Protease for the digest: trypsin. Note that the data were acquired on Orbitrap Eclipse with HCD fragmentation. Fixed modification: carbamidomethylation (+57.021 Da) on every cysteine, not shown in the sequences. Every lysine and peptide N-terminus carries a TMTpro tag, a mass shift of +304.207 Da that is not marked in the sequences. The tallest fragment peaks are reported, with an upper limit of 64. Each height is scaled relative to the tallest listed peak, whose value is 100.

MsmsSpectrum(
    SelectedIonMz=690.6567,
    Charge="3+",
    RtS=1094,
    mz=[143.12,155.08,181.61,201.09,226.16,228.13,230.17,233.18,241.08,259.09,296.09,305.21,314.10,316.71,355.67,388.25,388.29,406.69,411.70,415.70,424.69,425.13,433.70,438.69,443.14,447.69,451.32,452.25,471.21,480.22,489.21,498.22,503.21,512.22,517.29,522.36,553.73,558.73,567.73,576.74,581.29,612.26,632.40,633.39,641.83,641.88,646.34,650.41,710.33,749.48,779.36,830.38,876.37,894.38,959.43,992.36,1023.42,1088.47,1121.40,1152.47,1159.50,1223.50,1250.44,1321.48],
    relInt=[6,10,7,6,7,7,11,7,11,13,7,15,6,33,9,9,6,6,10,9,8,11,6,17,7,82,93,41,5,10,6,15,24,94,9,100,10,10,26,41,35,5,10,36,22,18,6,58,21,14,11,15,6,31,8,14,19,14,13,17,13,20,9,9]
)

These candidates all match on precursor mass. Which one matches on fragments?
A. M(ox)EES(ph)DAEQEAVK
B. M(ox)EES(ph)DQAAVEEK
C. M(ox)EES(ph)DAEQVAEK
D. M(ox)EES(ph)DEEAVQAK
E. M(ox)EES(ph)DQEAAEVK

Select D (M(ox)EES(ph)DEEAVQAK). Matched b and y ions by option: 6 for A, 6 for B, 6 for C, 12 for D and 6 for E.

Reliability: 99%
Ion assignments:
451.32  y1
226.16  y1++
522.36  y2
650.41  y3
749.48  y4
452.25  b1
581.29  b2
710.33  b3
992.36  b5
1121.40  b6
1250.44  b7
1321.48  b8
632.40  y3-H2O
633.39  y3-NH3
517.29  b2-CH4SO
646.34  b3-CH4SO
779.36  b4-H3PO4
894.38  b5-H3PO4
1023.42  b6-H3PO4
1152.47  b7-H3PO4
1223.50  b8-H3PO4
201.09  int. EA
228.13  int. VQ
241.08  int. EE-H2O
259.09  int. EE
305.21  intact tag